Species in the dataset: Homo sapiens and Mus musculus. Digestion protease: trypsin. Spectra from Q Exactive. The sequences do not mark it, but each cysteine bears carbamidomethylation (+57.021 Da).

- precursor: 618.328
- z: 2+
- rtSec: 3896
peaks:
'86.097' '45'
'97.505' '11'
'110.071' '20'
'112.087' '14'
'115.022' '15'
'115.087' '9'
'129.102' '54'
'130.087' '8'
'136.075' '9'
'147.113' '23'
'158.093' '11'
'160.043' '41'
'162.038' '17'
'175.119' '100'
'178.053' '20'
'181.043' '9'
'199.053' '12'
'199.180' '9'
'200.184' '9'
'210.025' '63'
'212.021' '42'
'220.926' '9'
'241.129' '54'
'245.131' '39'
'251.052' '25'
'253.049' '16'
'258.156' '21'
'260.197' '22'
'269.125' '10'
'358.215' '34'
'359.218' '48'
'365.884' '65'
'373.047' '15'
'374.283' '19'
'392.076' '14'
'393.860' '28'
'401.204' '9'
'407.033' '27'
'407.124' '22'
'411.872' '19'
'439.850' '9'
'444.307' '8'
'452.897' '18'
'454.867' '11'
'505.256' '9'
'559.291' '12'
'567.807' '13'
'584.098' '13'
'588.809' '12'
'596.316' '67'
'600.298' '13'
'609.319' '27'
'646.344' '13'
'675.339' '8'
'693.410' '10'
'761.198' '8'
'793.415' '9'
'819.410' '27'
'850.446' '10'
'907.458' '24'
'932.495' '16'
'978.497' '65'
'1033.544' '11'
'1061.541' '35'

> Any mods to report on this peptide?
No, nothing to report.

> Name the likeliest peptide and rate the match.
TRAGGFASALER (0.99)

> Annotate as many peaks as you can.
86.097 → Imm-L/I
112.087 → Imm-R-NH3
158.093 → y1-NH3
175.119 → y1
241.129 → b2-NH3
258.156 → b2
401.204 → b9-H2O++
559.291 → y11-NH3++
567.807 → y11++
609.319 → p-H2O++
646.344 → y6
793.415 → y7
819.410 → b9
850.446 → y8
907.458 → y9
932.495 → b10
978.497 → y10
1033.544 → a11
1061.541 → b11

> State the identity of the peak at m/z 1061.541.
The signal at m/z 1061.541 corresponds to b11, namely the first 11 residues (TRAGGFASALE), charge 1+.